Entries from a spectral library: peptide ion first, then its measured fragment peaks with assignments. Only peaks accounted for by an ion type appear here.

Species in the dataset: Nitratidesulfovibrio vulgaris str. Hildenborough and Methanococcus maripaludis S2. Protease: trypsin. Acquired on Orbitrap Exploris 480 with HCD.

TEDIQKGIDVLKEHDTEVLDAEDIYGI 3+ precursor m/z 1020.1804
(132.103,8) <y1>;
(136.076,71) <Y immonium>;
(189.124,15) <y2>;
(221.093,20) <int. YG>;
(231.099,9) <b2>;
(316.114,12) <int. DAE>;
(346.126,14) <b3>;
(352.187,39) <y3>;
(431.144,16) <int. DAED>;
(861.455,8) <b15(2+)>;
(885.480,8) <b8>;
(903.450,11) <b16-NH3(2+)>;
(976.491,20) <b17(2+)>;
(1000.493,13) <b9>;
(1026.022,35) <b18(2+)>;
(1082.571,31) <b19(2+)>;
(1140.080,29) <b20(2+)>;
(1175.601,18) <b21(2+)>;
(1240.109,13) <b22(2+)>;
(1288.634,11) <b23-H2O(2+)>;
(1297.653,100) <b23(2+)>;
(1345.647,8) <b24-NH3(2+)>;
(1354.198,47) <b24(2+)>
Estimated confidence: 0.99

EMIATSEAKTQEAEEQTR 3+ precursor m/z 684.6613
(157.134,19) <int. IA-CO>;
(175.120,21) <y1>;
(185.129,20) <int. IA>;
(200.140,18) <int. AK>;
(233.096,68) <a2>;
(261.092,76) <b2>;
(356.165,35) <b3-H2O>;
(374.176,17) <b3>;
(533.272,21) <y4>;
(610.302,17) <y10(2+)>;
(645.821,31) <y11(2+)>;
(662.311,24) <y5>;
(733.350,40) <y6>;
(753.859,73) <y13(2+)>;
(804.383,84) <y14(2+)>;
(830.898,22) <y15-H2O(2+)>;
(831.399,27) <y15-H2O(2+) iso1>;
(839.902,100) <y15(2+)>;
(862.397,32) <y7>;
(896.445,45) <y16(2+)>;
(990.453,33) <y8>;
(1091.498,73) <y9>
Estimated confidence: 0.99

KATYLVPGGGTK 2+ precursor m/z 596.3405
(101.108,5) <a1>;
(129.103,53) <y1-H2O>;
(136.076,4) <Y immonium>;
(147.113,6) <y1>;
(183.114,5) <b2-NH3>;
(200.140,14) <b2>;
(265.119,4) <int. TY>;
(301.189,4) <b3>;
(370.174,4) <int. PGGGT>;
(378.206,7) <int. TYL>;
(419.228,5) <y5>;
(449.241,4) <int. ATYL>;
(464.254,5) <b4>;
(498.269,8) <y6-H2O>;
(516.279,100) <y6>;
(549.341,4) <a5>;
(577.339,7) <b5>;
(587.338,20) <p-H2O(2+)>;
(615.348,26) <y7>;
(676.406,14) <b6>;
(728.433,20) <y8>;
(974.529,4) <y10-H2O>;
(992.544,32) <y10>;
(1045.567,4) <b11>;
(1063.585,23) <y11>
Estimated confidence: 0.90